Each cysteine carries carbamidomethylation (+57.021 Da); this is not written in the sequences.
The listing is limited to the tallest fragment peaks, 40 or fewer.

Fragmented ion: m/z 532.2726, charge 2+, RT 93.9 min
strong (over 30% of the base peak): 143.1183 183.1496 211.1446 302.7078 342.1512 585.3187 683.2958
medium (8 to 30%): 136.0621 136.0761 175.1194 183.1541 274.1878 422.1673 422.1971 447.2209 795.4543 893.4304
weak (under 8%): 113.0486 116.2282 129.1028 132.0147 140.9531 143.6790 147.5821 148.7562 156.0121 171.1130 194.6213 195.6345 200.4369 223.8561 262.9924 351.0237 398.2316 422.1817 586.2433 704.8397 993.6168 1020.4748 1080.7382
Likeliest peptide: AVPLPMT[+79.9663]VR
Confidence: 0.99
Alternative assignments: none
Modifications: phosphorylation on T7
Theoretical neutral mass: 1062.5297 Da
Precursor mass error: +0.9 ppm
Intensity explained: 69%
Measured neutral mass: 1062.531 Da
Order not fixed by the main ion series: A1-V2, P3-L4, M6-T7
Assignments: y1 = 175.1194, y2 = 274.1878, y4 = 586.2433, y5 = 683.2958, y5²⁺ = 342.1512, y7 = 893.4304, y7²⁺ = 447.2209, b2 = 171.1130, y5-H3PO4 = 585.3187, y7-H3PO4 = 795.4543, y7-H3PO4²⁺ = 398.2316, a2 = 143.1183, int PL-CO = 183.1496, int PL = 211.1446

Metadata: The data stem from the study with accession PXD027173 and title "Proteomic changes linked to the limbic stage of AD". Sample origin: Homo sapiens. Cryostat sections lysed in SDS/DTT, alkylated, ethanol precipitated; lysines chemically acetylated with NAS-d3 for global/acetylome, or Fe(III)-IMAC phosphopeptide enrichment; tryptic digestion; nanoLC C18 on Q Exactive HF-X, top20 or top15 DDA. Sample details: material: brain tissue, hippocampal formation; clinical group: Alzheimer's disease (Braak stage III-IV); extract: Fe(III)-IMAC phosphopeptide enrichment. Proteins were digested with trypsin. Frag. method: HCD.